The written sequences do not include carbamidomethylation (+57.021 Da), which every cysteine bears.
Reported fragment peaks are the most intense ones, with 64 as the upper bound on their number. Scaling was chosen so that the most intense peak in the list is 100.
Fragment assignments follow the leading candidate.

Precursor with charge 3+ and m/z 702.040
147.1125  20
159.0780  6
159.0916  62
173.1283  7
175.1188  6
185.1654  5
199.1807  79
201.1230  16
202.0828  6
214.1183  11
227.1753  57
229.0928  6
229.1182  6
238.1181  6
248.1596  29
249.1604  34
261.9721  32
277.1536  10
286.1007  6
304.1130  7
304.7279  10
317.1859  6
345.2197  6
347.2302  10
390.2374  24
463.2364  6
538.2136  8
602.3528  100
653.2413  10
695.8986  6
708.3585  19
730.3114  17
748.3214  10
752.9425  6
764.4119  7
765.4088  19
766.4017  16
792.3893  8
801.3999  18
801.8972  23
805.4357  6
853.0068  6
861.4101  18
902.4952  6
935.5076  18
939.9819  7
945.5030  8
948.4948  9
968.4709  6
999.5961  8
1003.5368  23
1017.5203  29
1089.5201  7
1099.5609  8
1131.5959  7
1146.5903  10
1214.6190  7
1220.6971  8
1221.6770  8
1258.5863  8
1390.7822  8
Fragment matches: 147.1125 -> y1, 248.1596 -> y2, 347.2302 -> y3, 602.3528 -> y6, 902.4952 -> y9, 1003.5368 -> y10, 708.3585 -> y14(2+), 801.3999 -> y15(2+), 227.1753 -> b2, 390.2374 -> b3, 792.3893 -> y15-H2O(2+), 199.1807 -> a2, 159.0780 -> internal GT, 173.1283 -> internal TV-CO, 201.1230 -> internal TV, 202.0828 -> internal NS, 249.1604 -> internal LY-CO, 277.1536 -> internal LY, 463.2364 -> internal YLW, 159.0916 -> imm W, 801.8972 -> y15(2+)+i
Possible identities:
* LLYLWTSSHTNSVPGTVTK	99%
PTMs: none
Elemental formula: C96H150N24O29
Calculated monoisotopic mass: 2103.1001 Da
Cleavages seen: 10 of 18
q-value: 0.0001
Source protein: Phosphatidylinositol 4-phosphate 3-kinase C2 domain-containing subunit alpha (PIK3C2A, O00443)
Taxon: Homo sapiens
Order taken from the database: T6-H9, N11-V13, P14-T16

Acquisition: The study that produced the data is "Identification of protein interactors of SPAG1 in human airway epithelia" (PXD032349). Source species: Homo sapiens. Digested with trypsin. Which instrument and fragmentation? Q Exactive HF and HCD.